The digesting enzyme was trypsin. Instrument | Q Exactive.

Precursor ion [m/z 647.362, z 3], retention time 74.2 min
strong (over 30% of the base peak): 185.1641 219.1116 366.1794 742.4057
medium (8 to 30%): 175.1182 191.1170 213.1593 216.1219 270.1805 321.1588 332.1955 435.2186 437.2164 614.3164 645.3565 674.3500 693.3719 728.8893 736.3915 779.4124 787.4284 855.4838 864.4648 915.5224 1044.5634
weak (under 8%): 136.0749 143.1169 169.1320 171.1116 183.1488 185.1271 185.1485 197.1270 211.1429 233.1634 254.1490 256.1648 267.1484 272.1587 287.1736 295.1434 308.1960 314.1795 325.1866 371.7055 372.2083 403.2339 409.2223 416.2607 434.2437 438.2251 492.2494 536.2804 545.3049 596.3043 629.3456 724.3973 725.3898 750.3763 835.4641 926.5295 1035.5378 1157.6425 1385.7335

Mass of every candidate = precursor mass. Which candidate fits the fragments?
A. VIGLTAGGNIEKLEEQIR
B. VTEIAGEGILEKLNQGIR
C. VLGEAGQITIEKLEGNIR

Candidate A.

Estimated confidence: high, 99%
Fragment ions: y1 +R = 175.12, y3 +QI = 416.26, y4 +E = 545.30, y5 +E = 674.35, y6 +L = 787.43, y7 +K = 915.52, y8 +E = 1044.56, y9 +I = 1157.64, y12 +GGN = 1385.73, y12²⁺ = 693.37, y13²⁺ +A = 728.89, y14²⁺ +T = 779.41, y16²⁺ +GL = 864.46, b2 +VI = 213.16, b3 +G = 270.18, a2 = 185.16, internal GLT-H2O = 254.15, internal GLT = 272.16
Another precursor seems to contribute: AFFALPPLSNSK (2+), giving b2 = 219.11, b3 = 366.18, y4 = 435.22, b4 = 437.22, y6 = 645.36, y7 = 742.41, y9 = 926.53